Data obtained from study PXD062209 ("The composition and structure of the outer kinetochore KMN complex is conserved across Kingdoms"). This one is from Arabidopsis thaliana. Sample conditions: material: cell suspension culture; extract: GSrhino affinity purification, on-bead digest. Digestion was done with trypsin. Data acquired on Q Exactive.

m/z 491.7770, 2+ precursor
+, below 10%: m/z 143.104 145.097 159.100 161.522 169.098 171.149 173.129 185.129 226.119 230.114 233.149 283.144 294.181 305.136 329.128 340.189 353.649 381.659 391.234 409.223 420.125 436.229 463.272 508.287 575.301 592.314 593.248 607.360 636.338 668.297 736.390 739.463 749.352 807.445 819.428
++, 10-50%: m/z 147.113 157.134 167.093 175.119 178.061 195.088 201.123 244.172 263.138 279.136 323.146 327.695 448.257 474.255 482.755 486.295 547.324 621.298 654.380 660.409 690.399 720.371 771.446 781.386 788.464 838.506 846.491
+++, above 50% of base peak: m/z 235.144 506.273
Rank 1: GHQLVGPFK
Confidence: confident, 99%
Not ruled out: none
PTMs: none
Theoretical neutral mass: 981.5396 Da
Precursor mass error: -0.2 ppm
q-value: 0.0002
Residues the ladder does not order: none
Ions assigned: 147.113 (y1), 294.181 (y2), 391.234 (y3), 448.257 (y4), 547.324 (y5), 660.409 (y6), 788.464 (y7), 463.272 (y8^2), 195.088 (b2), 323.146 (b3), 436.229 (b4), 771.446 (y7-NH3), 305.136 (b3-H2O), 167.093 (a2)